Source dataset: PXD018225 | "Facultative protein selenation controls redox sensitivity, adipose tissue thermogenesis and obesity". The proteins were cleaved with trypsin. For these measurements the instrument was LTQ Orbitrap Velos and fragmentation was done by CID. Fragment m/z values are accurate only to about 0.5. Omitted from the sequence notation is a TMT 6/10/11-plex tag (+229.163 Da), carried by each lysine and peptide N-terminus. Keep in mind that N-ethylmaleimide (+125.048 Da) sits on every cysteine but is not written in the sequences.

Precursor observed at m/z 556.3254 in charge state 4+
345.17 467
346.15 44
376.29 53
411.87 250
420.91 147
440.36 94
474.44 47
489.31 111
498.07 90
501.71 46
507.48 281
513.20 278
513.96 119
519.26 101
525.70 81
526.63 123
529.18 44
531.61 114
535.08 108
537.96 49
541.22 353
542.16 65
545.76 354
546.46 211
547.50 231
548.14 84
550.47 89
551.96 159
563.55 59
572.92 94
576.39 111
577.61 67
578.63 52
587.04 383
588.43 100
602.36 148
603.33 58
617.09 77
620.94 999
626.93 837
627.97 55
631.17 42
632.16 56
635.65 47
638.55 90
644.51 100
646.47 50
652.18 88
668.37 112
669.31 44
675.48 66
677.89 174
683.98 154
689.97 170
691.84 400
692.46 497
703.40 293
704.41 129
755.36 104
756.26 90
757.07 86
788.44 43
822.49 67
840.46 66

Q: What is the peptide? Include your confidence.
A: {"DPPEKFPLHTINTVR": "confident"}

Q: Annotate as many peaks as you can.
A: [(345.17, "b1"), (691.84, "b8^2"), (587.04, "b6^2"), (541.22, "b10^3"), (703.40, "y6"), (551.96, "precursor-H2O^4"), (602.36, "y5"), (420.91, "y7^2"), (704.41, "y6 isotope"), (668.37, "b4"), (489.31, "y4"), (840.46, "y7"), (603.33, "y5 isotope"), (635.65, "b7^2"), (669.31, "b4 isotope")]

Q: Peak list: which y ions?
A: y4, y5, y6 and y7.

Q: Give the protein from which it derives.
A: Mitochondrial Rho GTPase 2 (Rhot2, Q8JZN7), residues 447 to 461; it is shared, with other genes numbering 1.